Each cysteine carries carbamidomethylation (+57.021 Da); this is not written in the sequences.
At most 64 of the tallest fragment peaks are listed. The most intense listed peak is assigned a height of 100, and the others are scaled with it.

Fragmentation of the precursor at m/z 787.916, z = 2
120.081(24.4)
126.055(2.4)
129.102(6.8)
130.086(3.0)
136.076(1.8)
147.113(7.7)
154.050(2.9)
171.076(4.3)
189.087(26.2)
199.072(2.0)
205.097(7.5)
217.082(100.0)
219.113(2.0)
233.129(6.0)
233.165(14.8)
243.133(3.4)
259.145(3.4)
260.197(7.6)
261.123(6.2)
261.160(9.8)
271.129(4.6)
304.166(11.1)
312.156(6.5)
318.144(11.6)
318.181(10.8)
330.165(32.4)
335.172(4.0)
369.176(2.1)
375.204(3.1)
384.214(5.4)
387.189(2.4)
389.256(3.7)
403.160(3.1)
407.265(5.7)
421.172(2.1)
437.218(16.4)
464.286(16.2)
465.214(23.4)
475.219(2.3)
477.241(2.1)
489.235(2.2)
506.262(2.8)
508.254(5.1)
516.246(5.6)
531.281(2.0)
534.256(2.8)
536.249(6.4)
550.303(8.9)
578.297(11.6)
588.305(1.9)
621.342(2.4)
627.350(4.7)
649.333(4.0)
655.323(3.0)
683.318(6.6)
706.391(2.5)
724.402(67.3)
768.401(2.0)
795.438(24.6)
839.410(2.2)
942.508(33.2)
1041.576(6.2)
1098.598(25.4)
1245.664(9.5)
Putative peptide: SELFGVFAPYGFIK
How sure: confident
Modifications: none | Formula: C79H111N15O19 | Protein match: Uncharacterized protein LOC118274089 isoform X1 (LOC118274089, A0A9R0DBV5) | Organism: Spodoptera frugiperda
Fragment ions: 120.08 = immonium F, 129.10 = y1-H2O, 130.09 = y1-NH3, 136.08 = immonium Y, 147.11 = y1, 189.09 = a2, 199.07 = b2-H2O, 205.10 = internal FG, 217.08 = b2, 219.11 = internal FA, 233.13 = internal PY-CO, 233.17 = internal LF-CO, 243.13 = internal EL, 260.20 = y2, 261.12 = internal PY, 261.16 = internal LF, 304.17 = internal FGV, 312.16 = b3-H2O, 318.14 = internal PYG, 318.18 = internal LFG, 330.17 = b3, 375.20 = internal GVFA, 389.26 = y3-H2O, 407.27 = y3, 464.29 = y4, 465.21 = internal PYGF, 506.26 = a5, 516.25 = b5-H2O, 534.26 = b5, 578.30 = internal PYGFI, 627.35 = y5, 724.40 = y6, 795.44 = y7, 942.51 = y8, 1041.58 = y9, 1098.60 = y10, 1245.66 = y11

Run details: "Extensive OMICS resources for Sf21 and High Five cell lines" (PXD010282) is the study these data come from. The study's record names Spodoptera frugiperda and Trichoplusia ni. Sample conditions: strain: Sf21; material: cells; extract: tryptic peptides, high pH reversed-phase prefractionated; method: MaxQuant Andromeda peak list, HCD FTMS. Proteins were proteolysed with trypsin. Note that fragments of known charge are reported as if singly charged.